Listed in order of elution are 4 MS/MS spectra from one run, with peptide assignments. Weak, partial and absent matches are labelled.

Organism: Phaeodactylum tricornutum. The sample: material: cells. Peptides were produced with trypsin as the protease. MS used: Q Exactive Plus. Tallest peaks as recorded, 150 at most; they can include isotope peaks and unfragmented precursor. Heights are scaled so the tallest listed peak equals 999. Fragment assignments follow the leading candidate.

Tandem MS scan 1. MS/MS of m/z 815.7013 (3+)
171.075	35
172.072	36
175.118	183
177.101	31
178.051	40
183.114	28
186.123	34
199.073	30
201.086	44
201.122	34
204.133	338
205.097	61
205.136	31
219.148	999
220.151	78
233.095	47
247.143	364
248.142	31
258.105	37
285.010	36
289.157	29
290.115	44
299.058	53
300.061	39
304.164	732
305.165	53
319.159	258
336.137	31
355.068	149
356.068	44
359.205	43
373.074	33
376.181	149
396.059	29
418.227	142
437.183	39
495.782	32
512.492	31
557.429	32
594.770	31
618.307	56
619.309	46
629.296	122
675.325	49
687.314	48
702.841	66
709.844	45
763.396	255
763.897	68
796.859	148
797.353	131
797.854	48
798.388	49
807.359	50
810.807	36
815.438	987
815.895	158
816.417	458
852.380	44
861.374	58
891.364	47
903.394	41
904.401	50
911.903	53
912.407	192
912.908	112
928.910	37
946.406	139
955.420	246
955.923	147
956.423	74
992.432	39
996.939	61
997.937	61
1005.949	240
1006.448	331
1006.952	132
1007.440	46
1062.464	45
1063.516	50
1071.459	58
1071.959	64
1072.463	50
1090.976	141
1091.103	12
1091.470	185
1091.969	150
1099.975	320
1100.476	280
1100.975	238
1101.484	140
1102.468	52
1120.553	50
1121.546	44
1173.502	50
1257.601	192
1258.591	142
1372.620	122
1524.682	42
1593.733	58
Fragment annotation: 204.133 y2+ +GK | 319.159 y3+ +D | 418.227 y4+ +V | 618.307 y6+ +AE | 1063.516 y10+ | 1257.601 y11+ +H(+57.02) | 629.296 y11++ | 1372.620 y12+ +D | 796.859 y14++ +GY | 861.374 y15++ +E | 911.903 y16++ +T | 955.420 y17++ +S | 1005.949 y18++ +T | 1071.459 y19++ +M | 1099.975 y20++ +G | 1173.502 y21++ +F | 247.143 b2+ +VF | 304.164 b3+ +G | 186.123 y2-H2O+ | 852.380 y15-H2O++ | 903.394 y16-NH3++ | 946.406 y17-H2O++ | 996.939 y18-H2O++ | 1062.464 y19-H2O++ | 1090.976 y20-H2O++ | 219.148 a2+ | 177.101 FG-CO internal | 201.086 AE internal | 205.097 FG internal | 233.095 MT internal | 290.115 GMT internal | 336.137 FGM internal | 437.183 FGMT internal | 205.136 y2+ 13C | 220.151 a2+ 13C | 305.165 b3+ 13C | 619.309 y6+ 13C | 955.923 y17++ 13C | 956.423 y17++ 13C2 | 1006.448 y18++ 13C | 1006.952 y18++ 13C2 | 1071.959 y19++ 13C | 1072.463 y19++ 13C2 | 1091.470 y20-H2O++ 13C | 1091.969 y20-H2O++ 13C2 | 1100.476 y20++ 13C | 1100.975 y20++ 13C2 | 1101.484 y20++ 13C3
Top hit: VFGMTSTEGYDH(+57.02)TESKAEVDGK - possible, 45% / VFGMTSTEGYDHTE(+57.02)SKAEVDGK - unlikely, 10% / VFGMTSTEGYDHTESKAE(+57.02)VDGK - unlikely, 10%
Positional isomers that this scan does not fully resolve.

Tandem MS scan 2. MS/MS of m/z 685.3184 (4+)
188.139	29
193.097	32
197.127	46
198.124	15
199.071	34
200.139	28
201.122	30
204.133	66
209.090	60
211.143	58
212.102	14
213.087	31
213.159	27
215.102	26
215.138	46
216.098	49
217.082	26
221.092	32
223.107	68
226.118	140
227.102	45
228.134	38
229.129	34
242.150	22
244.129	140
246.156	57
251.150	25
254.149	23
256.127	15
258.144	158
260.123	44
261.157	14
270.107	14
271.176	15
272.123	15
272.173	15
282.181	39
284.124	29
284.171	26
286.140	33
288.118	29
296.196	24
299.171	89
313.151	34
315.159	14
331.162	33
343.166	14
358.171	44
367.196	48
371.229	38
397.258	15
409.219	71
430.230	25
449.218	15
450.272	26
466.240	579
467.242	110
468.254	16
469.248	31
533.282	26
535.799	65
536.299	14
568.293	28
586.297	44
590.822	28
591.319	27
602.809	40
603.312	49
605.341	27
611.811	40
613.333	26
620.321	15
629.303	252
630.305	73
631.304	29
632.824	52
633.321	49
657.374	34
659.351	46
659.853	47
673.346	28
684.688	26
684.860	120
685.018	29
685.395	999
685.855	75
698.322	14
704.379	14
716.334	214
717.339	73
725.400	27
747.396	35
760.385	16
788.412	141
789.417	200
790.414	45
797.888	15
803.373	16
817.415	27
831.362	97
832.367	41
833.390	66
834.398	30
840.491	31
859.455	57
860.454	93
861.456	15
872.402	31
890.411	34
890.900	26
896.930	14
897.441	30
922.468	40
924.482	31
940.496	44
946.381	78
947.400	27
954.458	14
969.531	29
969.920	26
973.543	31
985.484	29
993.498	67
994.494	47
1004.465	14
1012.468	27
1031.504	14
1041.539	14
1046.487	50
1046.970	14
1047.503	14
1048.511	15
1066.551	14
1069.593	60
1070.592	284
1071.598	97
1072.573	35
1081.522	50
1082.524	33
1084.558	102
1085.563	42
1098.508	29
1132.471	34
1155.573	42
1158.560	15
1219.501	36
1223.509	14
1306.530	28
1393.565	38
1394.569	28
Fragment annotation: 246.156 y2+ +AR | 409.219 y3+ +Y | 466.240 y4+ +G | 629.303 y5+ +Y | 315.159 y5++ | 716.334 y6+ +S | 831.362 y7+ +D | 946.381 y8+ +D | 1132.471 y10+ +GE | 1219.501 y11+ +S | 1306.530 y12+ +S | 1393.565 y13+ +S | 969.920 y17++ | 803.373 y21+++ | 244.129 b2+ +DK | 331.162 b3+ +S | 430.230 b4+ +V | 469.248 b8++ | 673.346 b11++ +LTH(+57.02) | 760.385 b13++ +SS | 896.930 b16++ +SGE | 954.458 b17++ +D | 229.129 y2-NH3+ | 449.218 y4-NH3+ | 698.322 y6-H2O+ | 226.118 b2-H2O+ | 227.102 b2-NH3+ | 313.151 b3-H2O+ | 299.171 b6-NH3++ | 1046.487 b19-H2O++ | 1046.970 b19-NH3++ | 371.229 SVIA internal | 467.242 y4+ 13C | 630.305 y5+ 13C | 631.304 y5+ 13C2 | 717.339 y6+ 13C | 832.367 y7+ 13C | 1394.569 y13+ 13C
Top hit: DKSVIAWHLTH(+57.02)SSSGEDDSYGYAR - possible, 55% / DKSVIAWH(+57.02)LTHSSSGEDDSYGYAR - unlikely, 10% / DKSVIAWHLTHSSSGE(+57.02)DDSYGYAR - unlikely, 5%
Positional isomers that this scan does not fully resolve.

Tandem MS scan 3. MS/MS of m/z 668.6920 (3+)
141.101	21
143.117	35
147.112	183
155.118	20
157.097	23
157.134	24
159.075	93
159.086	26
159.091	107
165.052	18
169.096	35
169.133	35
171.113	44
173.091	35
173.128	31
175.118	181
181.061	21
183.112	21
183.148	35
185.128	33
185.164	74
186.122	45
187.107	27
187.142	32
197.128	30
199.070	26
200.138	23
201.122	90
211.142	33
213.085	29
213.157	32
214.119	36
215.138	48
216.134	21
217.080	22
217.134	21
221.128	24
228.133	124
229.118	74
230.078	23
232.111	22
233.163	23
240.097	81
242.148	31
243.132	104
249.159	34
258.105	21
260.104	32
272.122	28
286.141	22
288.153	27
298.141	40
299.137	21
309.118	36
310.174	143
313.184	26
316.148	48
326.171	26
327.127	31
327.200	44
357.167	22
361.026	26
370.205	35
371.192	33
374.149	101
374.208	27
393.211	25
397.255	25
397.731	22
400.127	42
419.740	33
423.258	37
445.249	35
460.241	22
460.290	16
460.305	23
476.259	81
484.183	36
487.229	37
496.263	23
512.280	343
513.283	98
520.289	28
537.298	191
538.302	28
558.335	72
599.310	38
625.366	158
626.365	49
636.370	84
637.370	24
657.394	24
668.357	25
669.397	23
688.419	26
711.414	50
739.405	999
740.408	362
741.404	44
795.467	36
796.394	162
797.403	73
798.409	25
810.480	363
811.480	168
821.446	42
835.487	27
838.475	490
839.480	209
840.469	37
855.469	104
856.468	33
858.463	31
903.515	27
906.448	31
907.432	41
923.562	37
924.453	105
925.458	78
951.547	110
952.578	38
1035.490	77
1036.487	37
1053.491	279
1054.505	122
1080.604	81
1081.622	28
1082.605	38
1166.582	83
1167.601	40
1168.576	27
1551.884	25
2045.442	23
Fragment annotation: 147.112 y1+ +K | 310.174 y2+ +Y | 423.258 y3+ +L | 537.298 y4+ +N | 636.370 y5+ +V | 796.394 y6+ +C(+57.02) | 924.453 y7+ +Q | 1053.491 y8+ +E | 1166.582 y9+ +I | 397.255 b3+ +(+27.99)-RLV | 512.280 b4+ +D | 625.366 b5+ +L | 313.184 b5++ | 739.405 b6+ +N | 370.205 b6++ | 838.475 b7+ +V | 419.740 b7++ | 951.547 b8+ +I | 1080.604 b9+ +E | 907.432 y7-NH3+ | 1035.490 y8-H2O+ | 821.446 b7-NH3+ | 711.414 a6+ | 810.480 a7+ | 923.562 a8+ | 185.164 LV-CO internal | 186.122 NV-CO internal | 200.138 LN-CO internal | 201.122 DL-CO internal | 213.157 LV internal | 214.119 NV internal | 215.138 IE-CO internal | 228.133 LN internal | 229.118 DL internal | 232.111 C(+57.02)V-CO internal | 240.097 EQ-H2O internal | 243.132 IE internal | 258.105 EQ internal | 260.104 C(+57.02)V internal | 327.200 LNV internal | 371.192 IEQ internal | 374.149 C(+57.02)VN internal | 487.229 C(+57.02)VNL internal | 513.283 b4+ 13C | 538.302 y4+ 13C | 626.365 b5+ 13C | 637.370 y5+ 13C | 740.408 b6+ 13C | 797.403 y6+ 13C | 798.409 y6+ 13C2 | 811.480 a7+ 13C | 839.480 b7+ 13C | 925.458 y7+ 13C | 1036.487 y8-H2O+ 13C
Top hit: (+27.99)-RLVDLNVIEQC(+57.02)VNLYK - likely, 80%

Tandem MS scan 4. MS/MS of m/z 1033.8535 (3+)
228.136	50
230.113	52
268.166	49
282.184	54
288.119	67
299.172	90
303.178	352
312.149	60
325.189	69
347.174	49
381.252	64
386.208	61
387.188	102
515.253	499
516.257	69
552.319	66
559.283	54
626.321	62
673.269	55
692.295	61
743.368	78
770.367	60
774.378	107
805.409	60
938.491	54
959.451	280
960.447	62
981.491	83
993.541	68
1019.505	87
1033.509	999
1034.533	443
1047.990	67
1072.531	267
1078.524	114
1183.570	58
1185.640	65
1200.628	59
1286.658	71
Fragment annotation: 303.178 y2+ +QR | 743.368 y6+ | 959.451 y8+ +TD | 1072.531 y9+ +I | 1286.658 y11+ +TL | 299.172 b3+ +NAL | 386.208 b4+ +S | 515.253 b5+ +E | 228.136 VQ internal | 230.113 QT internal | 516.257 b5+ 13C | 960.447 y8+ 13C
Top hit: NALSEIMTTYGYQIVQTLITDLDPDQR selected as M+1 - probable, 90%